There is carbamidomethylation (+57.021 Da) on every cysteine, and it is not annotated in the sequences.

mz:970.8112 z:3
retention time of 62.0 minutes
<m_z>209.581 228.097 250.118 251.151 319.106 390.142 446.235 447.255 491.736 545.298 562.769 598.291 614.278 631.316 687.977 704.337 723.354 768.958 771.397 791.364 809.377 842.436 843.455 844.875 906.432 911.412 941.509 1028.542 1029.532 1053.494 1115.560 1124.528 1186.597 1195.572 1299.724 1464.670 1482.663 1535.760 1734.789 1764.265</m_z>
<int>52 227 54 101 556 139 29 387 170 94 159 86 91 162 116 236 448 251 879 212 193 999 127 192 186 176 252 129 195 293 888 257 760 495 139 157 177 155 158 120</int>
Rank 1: IHNAETSSAAAAASQSNLASSVAPEVSSPR
Estimated probability: 90%
Molecular formula: C119H196N38O47
Precursor error: +0.1 ppm
Share of listed intensity explained: 55%
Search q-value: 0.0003
Order not fixed by the main ion series: I1-H2, N3-A9, S14-L18, P24-E25, S27-R30
Peaks accounted for:
842.436 → y8
1115.560 → y11
771.397 → y7
1186.597 → y12
1195.572 → b13
1053.494 → b11
1124.528 → b12
941.509 → y9
911.412 → b9
491.736 → b10^2
562.769 → b12^2
1028.542 → y10
251.151 → b2
545.298 → y5
598.291 → b13^2
446.235 → y4

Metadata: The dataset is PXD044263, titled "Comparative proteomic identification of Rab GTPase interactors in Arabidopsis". Origin (species): Arabidopsis thaliana. Sample details: strain: Col-0; material: roots; treatment: naphthyl acetic acid; dose: 5 µM; time: 3 days after treatment (17 days growth); medium: 0.3x Murashige and Skoog, 1% sucrose, liquid; extract: anti-GFP co-immunoprecipitation of crosslinked microsomes. The proteins underwent trypsin digestion. Acquired on Q Exactive.